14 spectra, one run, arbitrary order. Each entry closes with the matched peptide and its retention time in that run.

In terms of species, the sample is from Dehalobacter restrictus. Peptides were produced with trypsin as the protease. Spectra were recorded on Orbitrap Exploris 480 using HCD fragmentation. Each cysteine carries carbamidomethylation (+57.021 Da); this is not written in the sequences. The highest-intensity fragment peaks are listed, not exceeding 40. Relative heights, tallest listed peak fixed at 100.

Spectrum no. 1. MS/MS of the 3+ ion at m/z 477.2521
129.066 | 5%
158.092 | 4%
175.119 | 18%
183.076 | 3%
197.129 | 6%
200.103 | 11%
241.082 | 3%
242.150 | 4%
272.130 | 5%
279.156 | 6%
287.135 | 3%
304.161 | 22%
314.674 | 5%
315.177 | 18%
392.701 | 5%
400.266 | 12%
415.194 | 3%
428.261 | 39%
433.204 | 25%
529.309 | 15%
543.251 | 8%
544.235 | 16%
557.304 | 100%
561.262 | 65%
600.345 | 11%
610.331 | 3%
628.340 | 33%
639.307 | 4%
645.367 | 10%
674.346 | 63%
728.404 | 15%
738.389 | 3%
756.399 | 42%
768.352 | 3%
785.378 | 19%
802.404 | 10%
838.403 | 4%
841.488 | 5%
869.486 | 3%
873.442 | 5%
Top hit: RSALEAQLQEER
Probability: 99%
Assignments:
129.066 | 5% <?>
158.092 | 4% <b3(2+)>
175.119 | 18% <y1>
183.076 | 3% <?>
197.129 | 6% <?>
200.103 | 11% <internal AQ>
241.082 | 3% <?>
242.150 | 4% <internal QL>
272.130 | 5% <y4-H2O(2+)>
279.156 | 6% <b5(2+)>
287.135 | 3% <y2-NH3>
304.161 | 22% <y2>
314.674 | 5% <b6(2+)>
315.177 | 18% <b3>
392.701 | 5% <y6-H2O(2+)>
400.266 | 12% <a4>
415.194 | 3% <y3-H2O>
428.261 | 39% <b4>
433.204 | 25% <y3>
529.309 | 15% <a5>
543.251 | 8% <y4-H2O>
544.235 | 16% <y4-NH3>
557.304 | 100% <b5>
561.262 | 65% <y4>
600.345 | 11% <a6>
610.331 | 3% <b6-H2O>
628.340 | 33% <b6>
639.307 | 4% <?>
645.367 | 10% <?>
674.346 | 63% <y5>
728.404 | 15% <a7>
738.389 | 3% <b7-H2O>
756.399 | 42% <b7>
768.352 | 3% <?>
785.378 | 19% <y6-NH3>
802.404 | 10% <y6>
838.403 | 4% <?>
841.488 | 5% <a8>
869.486 | 3% <b8>
873.442 | 5% <y7>
Elution time: 45.0 minutes

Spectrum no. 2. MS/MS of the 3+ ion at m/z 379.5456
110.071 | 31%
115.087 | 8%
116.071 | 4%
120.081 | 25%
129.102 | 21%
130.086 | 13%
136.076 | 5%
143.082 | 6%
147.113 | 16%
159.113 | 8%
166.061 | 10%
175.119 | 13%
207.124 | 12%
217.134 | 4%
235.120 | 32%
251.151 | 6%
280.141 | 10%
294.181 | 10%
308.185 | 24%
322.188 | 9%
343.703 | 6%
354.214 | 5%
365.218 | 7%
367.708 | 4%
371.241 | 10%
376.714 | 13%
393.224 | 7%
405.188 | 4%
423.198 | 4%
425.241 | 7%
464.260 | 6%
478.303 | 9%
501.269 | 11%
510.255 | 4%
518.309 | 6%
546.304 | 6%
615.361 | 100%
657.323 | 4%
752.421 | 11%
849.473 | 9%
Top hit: VSTPHPFPVR
Probability: 99%
Assignments:
110.071 | 31% <Imm-H>
115.087 | 8% <?>
116.071 | 4% <?>
120.081 | 25% <Imm-F>
129.102 | 21% <?>
130.086 | 13% <?>
136.076 | 5% <?>
143.082 | 6% <?>
147.113 | 16% <?>
159.113 | 8% <a2>
166.061 | 10% <?>
175.119 | 13% <y1>
207.124 | 12% <internal PH-CO>
217.134 | 4% <?>
235.120 | 32% <internal PH>
251.151 | 6% <?>
280.141 | 10% <?>
294.181 | 10% <?>
308.185 | 24% <y5(2+)>
322.188 | 9% <?>
343.703 | 6% <?>
354.214 | 5% <y3-NH3>
365.218 | 7% <?>
367.708 | 4% <?>
371.241 | 10% <y3>
376.714 | 13% <y6(2+)>
393.224 | 7% <?>
405.188 | 4% <?>
423.198 | 4% <internal STPH>
425.241 | 7% <y7(2+)>
464.260 | 6% <?>
478.303 | 9% <?>
501.269 | 11% <?>
510.255 | 4% <?>
518.309 | 6% <y4>
546.304 | 6% <?>
615.361 | 100% <y5>
657.323 | 4% <?>
752.421 | 11% <y6>
849.473 | 9% <y7>
Elution time: 48.0 minutes

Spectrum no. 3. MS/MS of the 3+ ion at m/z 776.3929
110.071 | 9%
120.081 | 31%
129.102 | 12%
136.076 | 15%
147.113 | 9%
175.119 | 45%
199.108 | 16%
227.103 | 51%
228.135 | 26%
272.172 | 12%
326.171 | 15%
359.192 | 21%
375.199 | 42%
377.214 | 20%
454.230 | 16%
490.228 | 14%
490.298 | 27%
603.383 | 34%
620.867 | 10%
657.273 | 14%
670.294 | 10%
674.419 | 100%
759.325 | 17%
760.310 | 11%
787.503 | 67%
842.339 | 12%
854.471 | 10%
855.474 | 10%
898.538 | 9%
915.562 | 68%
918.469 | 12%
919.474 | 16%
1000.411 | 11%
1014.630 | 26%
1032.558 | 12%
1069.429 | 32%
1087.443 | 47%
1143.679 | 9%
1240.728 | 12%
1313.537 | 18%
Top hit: FQQHEGDTGSPEVQIALLTTR
Probability: 99%
Assignments:
110.071 | 9% <Imm-H>
120.081 | 31% <Imm-F>
129.102 | 12% <?>
136.076 | 15% <?>
147.113 | 9% <?>
175.119 | 45% <y1>
199.108 | 16% <internal PE-CO>
227.103 | 51% <internal PE>
228.135 | 26% <internal VQ>
272.172 | 12% <?>
326.171 | 15% <internal PEV>
359.192 | 21% <?>
375.199 | 42% <?>
377.214 | 20% <y3>
454.230 | 16% <internal PEVQ>
490.228 | 14% <?>
490.298 | 27% <y4>
603.383 | 34% <y5>
620.867 | 10% <y11(2+)>
657.273 | 14% <b12(2+)>
670.294 | 10% <b5>
674.419 | 100% <y6>
759.325 | 17% <?>
760.310 | 11% <?>
787.503 | 67% <y7>
842.339 | 12% <b7>
854.471 | 10% <?>
855.474 | 10% <?>
898.538 | 9% <y8-NH3>
915.562 | 68% <y8>
918.469 | 12% <?>
919.474 | 16% <?>
1000.411 | 11% <b9>
1014.630 | 26% <y9>
1032.558 | 12% <?>
1069.429 | 32% <b10-H2O>
1087.443 | 47% <b10>
1143.679 | 9% <y10>
1240.728 | 12% <y11>
1313.537 | 18% <b12>
Elution time: 61.4 minutes

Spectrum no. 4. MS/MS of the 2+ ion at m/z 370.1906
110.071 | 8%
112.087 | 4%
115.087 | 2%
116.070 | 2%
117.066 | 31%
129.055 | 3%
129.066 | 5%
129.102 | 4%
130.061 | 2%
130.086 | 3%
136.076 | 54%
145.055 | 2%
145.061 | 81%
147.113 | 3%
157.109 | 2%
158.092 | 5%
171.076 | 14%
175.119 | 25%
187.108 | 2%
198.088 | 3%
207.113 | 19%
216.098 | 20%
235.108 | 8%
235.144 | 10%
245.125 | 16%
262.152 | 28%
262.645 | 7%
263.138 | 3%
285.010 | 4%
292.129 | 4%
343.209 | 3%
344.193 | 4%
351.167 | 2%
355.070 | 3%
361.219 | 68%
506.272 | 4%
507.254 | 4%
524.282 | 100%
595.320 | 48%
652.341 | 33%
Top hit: SGAYVSR
Probability: 99%
Assignments:
110.071 | 8% <?>
112.087 | 4% <Imm-R-NH3>
115.087 | 2% <?>
116.070 | 2% <?>
117.066 | 31% <a2>
129.055 | 3% <?>
129.066 | 5% <internal GA>
129.102 | 4% <?>
130.061 | 2% <?>
130.086 | 3% <?>
136.076 | 54% <Imm-Y>
145.055 | 2% <?>
145.061 | 81% <b2>
147.113 | 3% <?>
157.109 | 2% <y1-H2O>
158.092 | 5% <y1-NH3>
171.076 | 14% <?>
175.119 | 25% <y1>
187.108 | 2% <internal VS>
198.088 | 3% <b3-H2O>
207.113 | 19% <internal AY-CO>
216.098 | 20% <b3>
235.108 | 8% <internal AY>
235.144 | 10% <internal YV-CO>
245.125 | 16% <y2-NH3>
262.152 | 28% <y2>
262.645 | 7% <y4(2+)>
263.138 | 3% <internal YV>
285.010 | 4% <?>
292.129 | 4% <internal GAY>
343.209 | 3% <y3-H2O>
344.193 | 4% <y3-NH3>
351.167 | 2% <?>
355.070 | 3% <?>
361.219 | 68% <y3>
506.272 | 4% <y4-H2O>
507.254 | 4% <y4-NH3>
524.282 | 100% <y4>
595.320 | 48% <y5>
652.341 | 33% <y6>
Elution time: 31.0 minutes

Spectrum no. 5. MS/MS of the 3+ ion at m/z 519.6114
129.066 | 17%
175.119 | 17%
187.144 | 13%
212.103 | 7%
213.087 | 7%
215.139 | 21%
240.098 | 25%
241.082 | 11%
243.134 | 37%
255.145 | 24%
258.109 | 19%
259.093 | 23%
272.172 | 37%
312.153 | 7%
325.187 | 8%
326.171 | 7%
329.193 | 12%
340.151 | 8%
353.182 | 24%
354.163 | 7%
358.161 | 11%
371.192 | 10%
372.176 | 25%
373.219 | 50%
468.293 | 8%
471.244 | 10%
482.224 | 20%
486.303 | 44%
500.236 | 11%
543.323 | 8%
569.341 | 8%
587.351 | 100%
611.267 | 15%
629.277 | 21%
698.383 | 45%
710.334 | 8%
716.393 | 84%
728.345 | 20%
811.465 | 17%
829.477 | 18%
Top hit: EQLEEVLETLTPR
Probability: 99%
Assignments:
129.066 | 17% <?>
175.119 | 17% <y1>
187.144 | 13% <internal TL-CO>
212.103 | 7% <?>
213.087 | 7% <?>
215.139 | 21% <internal TL>
240.098 | 25% <b2-H2O>
241.082 | 11% <b2-NH3>
243.134 | 37% <internal LE>
255.145 | 24% <y2-NH3>
258.109 | 19% <b2>
259.093 | 23% <internal EE>
272.172 | 37% <y2>
312.153 | 7% <?>
325.187 | 8% <?>
326.171 | 7% <?>
329.193 | 12% <?>
340.151 | 8% <internal EEV-H2O>
353.182 | 24% <b3-H2O>
354.163 | 7% <b3-NH3>
358.161 | 11% <internal EEV>
371.192 | 10% <b3>
372.176 | 25% <internal LEE>
373.219 | 50% <y3>
468.293 | 8% <y4-H2O>
471.244 | 10% <internal LEEV>
482.224 | 20% <b4-H2O>
486.303 | 44% <y4>
500.236 | 11% <b4>
543.323 | 8% <?>
569.341 | 8% <y5-H2O>
587.351 | 100% <y5>
611.267 | 15% <b5-H2O>
629.277 | 21% <b5>
698.383 | 45% <y6-H2O>
710.334 | 8% <b6-H2O>
716.393 | 84% <y6>
728.345 | 20% <b6>
811.465 | 17% <y7-H2O>
829.477 | 18% <y7>
Elution time: 71.3 minutes

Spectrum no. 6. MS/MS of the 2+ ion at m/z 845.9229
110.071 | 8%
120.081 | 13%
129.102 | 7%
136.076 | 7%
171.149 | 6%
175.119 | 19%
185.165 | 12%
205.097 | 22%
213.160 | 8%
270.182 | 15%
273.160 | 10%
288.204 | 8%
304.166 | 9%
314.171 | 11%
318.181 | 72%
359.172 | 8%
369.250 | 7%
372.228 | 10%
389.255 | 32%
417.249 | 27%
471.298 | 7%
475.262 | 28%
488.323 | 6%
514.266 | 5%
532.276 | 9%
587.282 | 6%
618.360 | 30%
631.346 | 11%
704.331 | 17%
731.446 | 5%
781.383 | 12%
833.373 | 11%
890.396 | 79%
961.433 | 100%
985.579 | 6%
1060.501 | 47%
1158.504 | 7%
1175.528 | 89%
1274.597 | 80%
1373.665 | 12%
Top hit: FGLVVDVAGENDTAQR
Probability: 99%
Assignments:
110.071 | 8% <?>
120.081 | 13% <Imm-F>
129.102 | 7% <?>
136.076 | 7% <?>
171.149 | 6% <?>
175.119 | 19% <y1>
185.165 | 12% <internal LV-CO>
205.097 | 22% <b2>
213.160 | 8% <internal LV>
270.182 | 15% <internal GLV>
273.160 | 10% <?>
288.204 | 8% <?>
304.166 | 9% <?>
314.171 | 11% <internal VVD>
318.181 | 72% <b3>
359.172 | 8% <?>
369.250 | 7% <internal GLVV>
372.228 | 10% <?>
389.255 | 32% <a4>
417.249 | 27% <b4>
471.298 | 7% <?>
475.262 | 28% <y4>
488.323 | 6% <?>
514.266 | 5% <?>
532.276 | 9% <?>
587.282 | 6% <?>
618.360 | 30% <?>
631.346 | 11% <b6>
704.331 | 17% <y6>
731.446 | 5% <?>
781.383 | 12% <?>
833.373 | 11% <y7>
890.396 | 79% <y8>
961.433 | 100% <y9>
985.579 | 6% <?>
1060.501 | 47% <y10>
1158.504 | 7% <y11-NH3>
1175.528 | 89% <y11>
1274.597 | 80% <y12>
1373.665 | 12% <y13>
Elution time: 61.2 minutes

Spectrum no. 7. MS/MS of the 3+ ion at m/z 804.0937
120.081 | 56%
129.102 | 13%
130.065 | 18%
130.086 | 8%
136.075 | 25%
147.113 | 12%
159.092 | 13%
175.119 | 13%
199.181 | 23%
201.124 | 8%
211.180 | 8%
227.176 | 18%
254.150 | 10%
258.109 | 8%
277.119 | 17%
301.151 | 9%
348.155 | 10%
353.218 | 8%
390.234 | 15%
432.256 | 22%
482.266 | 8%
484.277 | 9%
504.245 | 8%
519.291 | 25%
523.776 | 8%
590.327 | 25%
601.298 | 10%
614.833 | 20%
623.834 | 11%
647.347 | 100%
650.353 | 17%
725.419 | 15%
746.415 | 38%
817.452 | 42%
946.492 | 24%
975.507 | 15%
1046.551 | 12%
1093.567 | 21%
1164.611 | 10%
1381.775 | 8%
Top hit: LIEQLQSYAVTAFEAVGASGLSR
Probability: 99%
Assignments:
120.081 | 56% <Imm-F>
129.102 | 13% <?>
130.065 | 18% <?>
130.086 | 8% <?>
136.075 | 25% <Imm-Y>
147.113 | 12% <?>
159.092 | 13% <?>
175.119 | 13% <y1>
199.181 | 23% <a2>
201.124 | 8% <internal VT>
211.180 | 8% <?>
227.176 | 18% <b2>
254.150 | 10% <?>
258.109 | 8% <internal EQ>
277.119 | 17% <internal FE>
301.151 | 9% <?>
348.155 | 10% <internal AFE>
353.218 | 8% <?>
390.234 | 15% <?>
432.256 | 22% <y4>
482.266 | 8% <?>
484.277 | 9% <b4>
504.245 | 8% <?>
519.291 | 25% <y5>
523.776 | 8% <?>
590.327 | 25% <y6>
601.298 | 10% <?>
614.833 | 20% <?>
623.834 | 11% <?>
647.347 | 100% <y7>
650.353 | 17% <?>
725.419 | 15% <b6>
746.415 | 38% <y8>
817.452 | 42% <y9>
946.492 | 24% <y10>
975.507 | 15% <b8>
1046.551 | 12% <b9>
1093.567 | 21% <y11>
1164.611 | 10% <y12>
1381.775 | 8% <?>
Elution time: 76.5 minutes

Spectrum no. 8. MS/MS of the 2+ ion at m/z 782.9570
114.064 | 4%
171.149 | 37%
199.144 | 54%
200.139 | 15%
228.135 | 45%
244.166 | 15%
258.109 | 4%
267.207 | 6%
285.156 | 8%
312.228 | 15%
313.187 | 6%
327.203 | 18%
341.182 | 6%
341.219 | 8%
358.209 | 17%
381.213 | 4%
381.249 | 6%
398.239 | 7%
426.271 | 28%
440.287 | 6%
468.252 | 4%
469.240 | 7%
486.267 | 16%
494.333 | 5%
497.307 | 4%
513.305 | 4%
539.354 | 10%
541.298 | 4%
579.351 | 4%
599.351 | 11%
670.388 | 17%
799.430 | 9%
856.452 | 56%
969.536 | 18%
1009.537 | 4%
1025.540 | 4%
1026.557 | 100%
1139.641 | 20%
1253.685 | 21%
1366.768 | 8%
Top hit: VVINIGLGEAIQNPK
Probability: 99%
Assignments:
114.064 | 4% <?>
171.149 | 37% <a2>
199.144 | 54% <b2>
200.139 | 15% <internal IN-CO>
228.135 | 45% <internal IN>
244.166 | 15% <y2>
258.109 | 4% <internal GEA>
267.207 | 6% <?>
285.156 | 8% <internal NIG>
312.228 | 15% <b3>
313.187 | 6% <internal AIQ>
327.203 | 18% <internal VIN>
341.182 | 6% <y3-NH3>
341.219 | 8% <internal INI>
358.209 | 17% <y3>
381.213 | 4% <?>
381.249 | 6% <?>
398.239 | 7% <internal INIG>
426.271 | 28% <b4>
440.287 | 6% <internal VINI>
468.252 | 4% <?>
469.240 | 7% <y4-NH3>
486.267 | 16% <y4>
494.333 | 5% <?>
497.307 | 4% <?>
513.305 | 4% <?>
539.354 | 10% <b5>
541.298 | 4% <?>
579.351 | 4% <b6-NH3>
599.351 | 11% <y5>
670.388 | 17% <y6>
799.430 | 9% <y7>
856.452 | 56% <y8>
969.536 | 18% <y9>
1009.537 | 4% <y10-NH3>
1025.540 | 4% <?>
1026.557 | 100% <y10>
1139.641 | 20% <y11>
1253.685 | 21% <y12>
1366.768 | 8% <y13>
Elution time: 64.2 minutes

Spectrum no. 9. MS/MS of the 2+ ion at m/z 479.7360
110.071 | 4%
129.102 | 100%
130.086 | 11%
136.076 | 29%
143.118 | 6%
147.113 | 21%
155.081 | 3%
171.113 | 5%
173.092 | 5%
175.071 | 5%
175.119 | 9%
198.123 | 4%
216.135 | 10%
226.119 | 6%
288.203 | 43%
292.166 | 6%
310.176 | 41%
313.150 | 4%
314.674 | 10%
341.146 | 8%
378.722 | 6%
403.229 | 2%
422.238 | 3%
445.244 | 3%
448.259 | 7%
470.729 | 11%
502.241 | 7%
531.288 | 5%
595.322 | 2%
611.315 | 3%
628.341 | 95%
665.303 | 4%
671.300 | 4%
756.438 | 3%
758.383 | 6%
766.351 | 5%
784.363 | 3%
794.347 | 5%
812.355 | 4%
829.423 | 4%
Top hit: EAYRYEK
Probability: 99%
Assignments:
110.071 | 4% <?>
129.102 | 100% <y1-H2O>
130.086 | 11% <y1-NH3>
136.076 | 29% <Imm-Y>
143.118 | 6% <?>
147.113 | 21% <y1>
155.081 | 3% <?>
171.113 | 5% <?>
173.092 | 5% <a2>
175.071 | 5% <?>
175.119 | 9% <?>
198.123 | 4% <?>
216.135 | 10% <?>
226.119 | 6% <?>
288.203 | 43% <?>
292.166 | 6% <?>
310.176 | 41% <?>
313.150 | 4% <?>
314.674 | 10% <?>
341.146 | 8% <?>
378.722 | 6% <?>
403.229 | 2% <?>
422.238 | 3% <?>
445.244 | 3% <?>
448.259 | 7% <?>
470.729 | 11% <precursor-H2O(2+)>
502.241 | 7% <b4-H2O>
531.288 | 5% <?>
595.322 | 2% <y4>
611.315 | 3% <?>
628.341 | 95% <?>
665.303 | 4% <b5-H2O>
671.300 | 4% <?>
756.438 | 3% <?>
758.383 | 6% <y5>
766.351 | 5% <?>
784.363 | 3% <a6>
794.347 | 5% <b6-H2O>
812.355 | 4% <b6>
829.423 | 4% <y6>
Elution time: 31.2 minutes

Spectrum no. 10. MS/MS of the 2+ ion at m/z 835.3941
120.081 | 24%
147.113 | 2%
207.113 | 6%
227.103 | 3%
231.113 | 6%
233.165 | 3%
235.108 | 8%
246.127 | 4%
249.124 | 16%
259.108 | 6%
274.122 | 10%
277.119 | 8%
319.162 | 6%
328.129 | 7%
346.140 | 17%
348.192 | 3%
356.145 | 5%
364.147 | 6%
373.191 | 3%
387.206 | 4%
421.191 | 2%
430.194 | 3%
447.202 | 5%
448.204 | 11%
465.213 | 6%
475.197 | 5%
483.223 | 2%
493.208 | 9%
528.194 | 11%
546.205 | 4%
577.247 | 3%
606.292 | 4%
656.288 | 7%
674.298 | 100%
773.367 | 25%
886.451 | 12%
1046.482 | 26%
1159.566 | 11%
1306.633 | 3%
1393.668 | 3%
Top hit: EFSFLCIVPEEGDK
Probability: 99%
Assignments:
120.081 | 24% <Imm-F>
147.113 | 2% <y1>
207.113 | 6% <internal FS-CO>
227.103 | 3% <internal PE>
231.113 | 6% <?>
233.165 | 3% <?>
235.108 | 8% <internal FS>
246.127 | 4% <internal LC-CO>
249.124 | 16% <a2>
259.108 | 6% <b2-H2O>
274.122 | 10% <internal LC>
277.119 | 8% <b2>
319.162 | 6% <y3>
328.129 | 7% <?>
346.140 | 17% <b3-H2O>
348.192 | 3% <internal SFL>
356.145 | 5% <internal PEE>
364.147 | 6% <b3>
373.191 | 3% <internal CIV>
387.206 | 4% <internal LCI>
421.191 | 2% <internal FLC>
430.194 | 3% <y4-H2O>
447.202 | 5% <?>
448.204 | 11% <y4>
465.213 | 6% <?>
475.197 | 5% <?>
483.223 | 2% <?>
493.208 | 9% <b4-H2O>
528.194 | 11% <internal PEEGD>
546.205 | 4% <?>
577.247 | 3% <y5>
606.292 | 4% <b5-H2O>
656.288 | 7% <y6-H2O>
674.298 | 100% <y6>
773.367 | 25% <y7>
886.451 | 12% <y8>
1046.482 | 26% <y9>
1159.566 | 11% <y10>
1306.633 | 3% <y11>
1393.668 | 3% <y12>
Elution time: 72.0 minutes

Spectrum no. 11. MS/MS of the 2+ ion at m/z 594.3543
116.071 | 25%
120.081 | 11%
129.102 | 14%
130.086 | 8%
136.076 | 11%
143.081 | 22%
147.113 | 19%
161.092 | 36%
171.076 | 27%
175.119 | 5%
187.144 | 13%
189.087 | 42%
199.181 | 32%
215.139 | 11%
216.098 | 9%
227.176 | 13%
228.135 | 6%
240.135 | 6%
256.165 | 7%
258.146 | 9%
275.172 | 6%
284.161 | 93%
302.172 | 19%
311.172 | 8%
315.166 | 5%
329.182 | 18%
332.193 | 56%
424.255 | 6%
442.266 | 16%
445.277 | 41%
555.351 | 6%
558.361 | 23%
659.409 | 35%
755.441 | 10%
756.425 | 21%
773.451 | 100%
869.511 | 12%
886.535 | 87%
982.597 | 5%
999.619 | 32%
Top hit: STLLNTLLGQK
Probability: 99%
Assignments:
116.071 | 25% <?>
120.081 | 11% <?>
129.102 | 14% <y1-H2O>
130.086 | 8% <y1-NH3>
136.076 | 11% <?>
143.081 | 22% <?>
147.113 | 19% <y1>
161.092 | 36% <a2>
171.076 | 27% <b2-H2O>
175.119 | 5% <?>
187.144 | 13% <internal TL-CO>
189.087 | 42% <b2>
199.181 | 32% <internal LL-CO>
215.139 | 11% <internal TL>
216.098 | 9% <internal NT>
227.176 | 13% <internal LL>
228.135 | 6% <internal LN>
240.135 | 6% <?>
256.165 | 7% <?>
258.146 | 9% <y2-NH3>
275.172 | 6% <y2>
284.161 | 93% <b3-H2O>
302.172 | 19% <b3>
311.172 | 8% <internal LNT-H2O>
315.166 | 5% <y3-NH3>
329.182 | 18% <internal LNT>
332.193 | 56% <y3>
424.255 | 6% <?>
442.266 | 16% <internal TLLN>
445.277 | 41% <y4>
555.351 | 6% <?>
558.361 | 23% <y5>
659.409 | 35% <y6>
755.441 | 10% <y7-H2O>
756.425 | 21% <y7-NH3>
773.451 | 100% <y7>
869.511 | 12% <y8-NH3>
886.535 | 87% <y8>
982.597 | 5% <y9-NH3>
999.619 | 32% <y9>
Elution time: 68.2 minutes

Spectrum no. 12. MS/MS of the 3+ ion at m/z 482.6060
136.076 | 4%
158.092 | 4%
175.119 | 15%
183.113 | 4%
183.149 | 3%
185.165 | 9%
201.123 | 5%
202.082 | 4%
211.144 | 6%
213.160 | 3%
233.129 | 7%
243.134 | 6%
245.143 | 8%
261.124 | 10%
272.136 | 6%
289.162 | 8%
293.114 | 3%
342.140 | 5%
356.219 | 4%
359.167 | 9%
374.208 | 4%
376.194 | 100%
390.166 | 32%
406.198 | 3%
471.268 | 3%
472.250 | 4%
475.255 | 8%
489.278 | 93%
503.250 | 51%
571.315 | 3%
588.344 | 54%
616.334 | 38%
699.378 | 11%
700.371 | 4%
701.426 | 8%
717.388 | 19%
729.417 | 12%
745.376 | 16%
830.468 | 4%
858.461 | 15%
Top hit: LPYELLEVISNR
Probability: 99%
Assignments:
136.076 | 4% <Imm-Y>
158.092 | 4% <y1-NH3>
175.119 | 15% <y1>
183.113 | 4% <internal IS-H2O>
183.149 | 3% <a2>
185.165 | 9% <internal VI-CO>
201.123 | 5% <internal IS>
202.082 | 4% <internal SN>
211.144 | 6% <b2>
213.160 | 3% <internal VI>
233.129 | 7% <internal PY-CO>
243.134 | 6% <internal EL>
245.143 | 8% <y4(2+)>
261.124 | 10% <internal PY>
272.136 | 6% <y2-NH3>
289.162 | 8% <y2>
293.114 | 3% <internal YE>
342.140 | 5% <?>
356.219 | 4% <internal ELL>
359.167 | 9% <y3-NH3>
374.208 | 4% <b3>
376.194 | 100% <y3>
390.166 | 32% <internal PYE>
406.198 | 3% <internal YEL>
471.268 | 3% <y4-H2O>
472.250 | 4% <y4-NH3>
475.255 | 8% <a4>
489.278 | 93% <y4>
503.250 | 51% <b4>
571.315 | 3% <y5-NH3>
588.344 | 54% <y5>
616.334 | 38% <b5>
699.378 | 11% <y6-H2O>
700.371 | 4% <?>
701.426 | 8% <a6>
717.388 | 19% <y6>
729.417 | 12% <b6>
745.376 | 16% <internal PYELLE>
830.468 | 4% <y7>
858.461 | 15% <b7>
Elution time: 72.5 minutes

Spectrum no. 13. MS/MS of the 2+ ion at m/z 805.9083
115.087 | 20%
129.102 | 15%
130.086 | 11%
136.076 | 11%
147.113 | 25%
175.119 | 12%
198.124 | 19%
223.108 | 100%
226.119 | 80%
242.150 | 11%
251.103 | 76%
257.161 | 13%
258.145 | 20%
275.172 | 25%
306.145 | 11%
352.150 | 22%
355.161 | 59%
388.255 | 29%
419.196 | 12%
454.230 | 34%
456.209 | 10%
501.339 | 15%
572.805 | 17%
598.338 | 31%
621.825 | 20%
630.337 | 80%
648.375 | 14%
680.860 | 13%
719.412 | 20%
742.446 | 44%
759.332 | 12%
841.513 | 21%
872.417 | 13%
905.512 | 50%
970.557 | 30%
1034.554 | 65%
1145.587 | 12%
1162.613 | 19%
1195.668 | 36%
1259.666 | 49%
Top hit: SYTPQEVSAM[Oxidation]ILQK
Probability: 99%
Assignments:
115.087 | 20% <?>
129.102 | 15% <y1-H2O>
130.086 | 11% <y1-NH3>
136.076 | 11% <Imm-Y>
147.113 | 25% <y1>
175.119 | 12% <?>
198.124 | 19% <internal PQ-CO>
223.108 | 100% <a2>
226.119 | 80% <internal PQ>
242.150 | 11% <internal LQ>
251.103 | 76% <b2>
257.161 | 13% <y2-H2O>
258.145 | 20% <y2-NH3>
275.172 | 25% <y2>
306.145 | 11% <?>
352.150 | 22% <b3>
355.161 | 59% <internal PQE>
388.255 | 29% <y3>
419.196 | 12% <internal SAM[Oxidation]I>
454.230 | 34% <internal PQEV>
456.209 | 10% <internal TPQE>
501.339 | 15% <y4>
572.805 | 17% <y10-H2O(2+)>
598.338 | 31% <y11-CH4SO(2+)>
621.825 | 20% <y11-NH3(2+)>
630.337 | 80% <y11(2+)>
648.375 | 14% <y5>
680.860 | 13% <y12(2+)>
719.412 | 20% <y6>
742.446 | 44% <y7-CH4SO>
759.332 | 12% <?>
841.513 | 21% <y8-CH4SO>
872.417 | 13% <?>
905.512 | 50% <y8>
970.557 | 30% <y9-CH4SO>
1034.554 | 65% <y9>
1145.587 | 12% <y10-NH3>
1162.613 | 19% <y10>
1195.668 | 36% <y11-CH4SO>
1259.666 | 49% <y11>
Elution time: 59.2 minutes

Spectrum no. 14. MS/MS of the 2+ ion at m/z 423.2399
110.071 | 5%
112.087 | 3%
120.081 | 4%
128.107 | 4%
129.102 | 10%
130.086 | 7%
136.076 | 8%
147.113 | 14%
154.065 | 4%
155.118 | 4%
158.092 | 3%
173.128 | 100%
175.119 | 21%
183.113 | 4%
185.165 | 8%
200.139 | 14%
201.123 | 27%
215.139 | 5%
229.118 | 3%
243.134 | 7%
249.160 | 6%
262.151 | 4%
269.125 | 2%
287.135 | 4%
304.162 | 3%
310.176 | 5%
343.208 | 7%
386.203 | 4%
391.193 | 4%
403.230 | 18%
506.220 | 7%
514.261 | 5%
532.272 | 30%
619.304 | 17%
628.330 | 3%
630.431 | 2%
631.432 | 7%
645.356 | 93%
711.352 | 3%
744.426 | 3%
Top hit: TVIEVER
Probability: 99%
Assignments:
110.071 | 5% <?>
112.087 | 3% <Imm-R-NH3>
120.081 | 4% <?>
128.107 | 4% <?>
129.102 | 10% <?>
130.086 | 7% <?>
136.076 | 8% <?>
147.113 | 14% <?>
154.065 | 4% <?>
155.118 | 4% <?>
158.092 | 3% <y1-NH3>
173.128 | 100% <a2>
175.119 | 21% <y1>
183.113 | 4% <b2-H2O>
185.165 | 8% <?>
200.139 | 14% <?>
201.123 | 27% <b2>
215.139 | 5% <internal IE-CO>
229.118 | 3% <internal EV>
243.134 | 7% <internal IE>
249.160 | 6% <?>
262.151 | 4% <?>
269.125 | 2% <?>
287.135 | 4% <y2-NH3>
304.162 | 3% <y2>
310.176 | 5% <?>
343.208 | 7% <?>
386.203 | 4% <y3-NH3>
391.193 | 4% <?>
403.230 | 18% <y3>
506.220 | 7% <?>
514.261 | 5% <y4-H2O>
532.272 | 30% <y4>
619.304 | 17% <?>
628.330 | 3% <y5-NH3>
630.431 | 2% <?>
631.432 | 7% <?>
645.356 | 93% <y5>
711.352 | 3% <?>
744.426 | 3% <y6>
Elution time: 44.1 minutes